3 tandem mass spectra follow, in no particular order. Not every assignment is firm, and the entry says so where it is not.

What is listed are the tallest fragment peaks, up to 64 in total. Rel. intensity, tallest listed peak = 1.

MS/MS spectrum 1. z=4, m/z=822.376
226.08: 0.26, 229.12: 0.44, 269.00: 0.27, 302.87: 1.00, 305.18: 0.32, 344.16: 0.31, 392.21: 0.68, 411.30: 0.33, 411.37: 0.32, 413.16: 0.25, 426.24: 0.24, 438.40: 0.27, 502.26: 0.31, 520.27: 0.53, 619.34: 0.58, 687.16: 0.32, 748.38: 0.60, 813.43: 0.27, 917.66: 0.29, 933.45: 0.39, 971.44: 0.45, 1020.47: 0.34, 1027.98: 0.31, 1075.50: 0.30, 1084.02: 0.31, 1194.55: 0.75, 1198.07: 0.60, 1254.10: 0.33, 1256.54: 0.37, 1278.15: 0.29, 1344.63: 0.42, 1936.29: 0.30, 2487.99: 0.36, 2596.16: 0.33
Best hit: ENGHKQISGSSTGC[+57.0215]LSSPN[+0.9840]ASM[+15.9949]QSPKHEWK
Match probability: 0.25
Other candidates: ENGHKQISGSSTGC[+57.0215]LSSPNASM[+15.9949]QSPKHEWK picked at isotope +1, probability 0.15; other, probability 0.60
The extra dalton could be deamidation or an isotope peak.
Neutral mass: 3285.475 Da
Assigned peaks for the leading candidate:
  520.27 y8++
  1344.63 y11+
  226.08 b2-H2O+
  933.45 b9-H2O+
  1020.47 b10-H2O+

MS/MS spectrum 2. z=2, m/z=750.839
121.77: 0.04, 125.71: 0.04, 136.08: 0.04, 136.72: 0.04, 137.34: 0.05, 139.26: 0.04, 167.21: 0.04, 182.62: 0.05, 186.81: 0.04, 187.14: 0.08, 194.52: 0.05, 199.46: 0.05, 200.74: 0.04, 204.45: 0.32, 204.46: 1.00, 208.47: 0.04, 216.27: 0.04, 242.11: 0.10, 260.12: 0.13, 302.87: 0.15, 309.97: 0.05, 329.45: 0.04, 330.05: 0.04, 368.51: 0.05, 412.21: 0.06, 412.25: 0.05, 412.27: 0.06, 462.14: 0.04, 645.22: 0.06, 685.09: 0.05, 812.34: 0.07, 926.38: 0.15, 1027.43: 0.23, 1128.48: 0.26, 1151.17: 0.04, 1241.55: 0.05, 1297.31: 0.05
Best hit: TGTLTTNQM[+31.9898]SVC[+57.0215]R
Match probability: 0.40
Other candidates: other, probability 0.60
Neutral mass: 1499.663 Da
Assigned peaks:
  812.34 y6+
  926.38 y7+
  1027.43 y8+
  1128.48 y9+
  1241.55 y10+
  260.12 b3+
  242.11 b3-H2O+

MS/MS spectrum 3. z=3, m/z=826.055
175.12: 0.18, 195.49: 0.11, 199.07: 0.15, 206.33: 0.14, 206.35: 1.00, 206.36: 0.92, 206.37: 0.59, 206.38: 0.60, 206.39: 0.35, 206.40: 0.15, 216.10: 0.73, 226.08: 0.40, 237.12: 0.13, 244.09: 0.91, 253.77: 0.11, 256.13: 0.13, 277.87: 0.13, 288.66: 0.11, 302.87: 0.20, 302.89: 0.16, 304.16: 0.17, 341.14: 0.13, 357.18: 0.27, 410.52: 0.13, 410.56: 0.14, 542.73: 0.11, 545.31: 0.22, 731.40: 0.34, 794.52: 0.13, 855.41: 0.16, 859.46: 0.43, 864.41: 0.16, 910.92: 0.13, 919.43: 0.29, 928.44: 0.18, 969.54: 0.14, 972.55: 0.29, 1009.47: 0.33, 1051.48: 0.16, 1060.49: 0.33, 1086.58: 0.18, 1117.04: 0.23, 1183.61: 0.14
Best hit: NELTYQMEQDHNLQSVLQER picked at isotope +1
Match probability: 0.45
Other candidates: NELTYQMEQ[+0.9840]DHNLQSVLQER, probability 0.30; NELTYQ[+0.9840]MEQDHNLQSVLQER, probability 0.05; other, probability 0.20
Neutral mass: 2475.143 Da (M+1 peak)
Assigned peaks for the leading candidate:
  175.12 y1+
  304.16 y2+
  545.31 y4+
  731.40 y6+
  859.46 y7+
  972.55 y8+
  1009.47 y16++
  244.09 b2+
  357.18 b3+
  919.43 y15-NH3++
  1051.48 y17-NH3++
  226.08 b2-H2O+
  216.10 a2+

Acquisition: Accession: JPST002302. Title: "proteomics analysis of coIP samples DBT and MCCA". Sample origin: Mus musculus. The peptides come from proteins digested with trypsin. These are HCD spectra acquired on Q Exactive.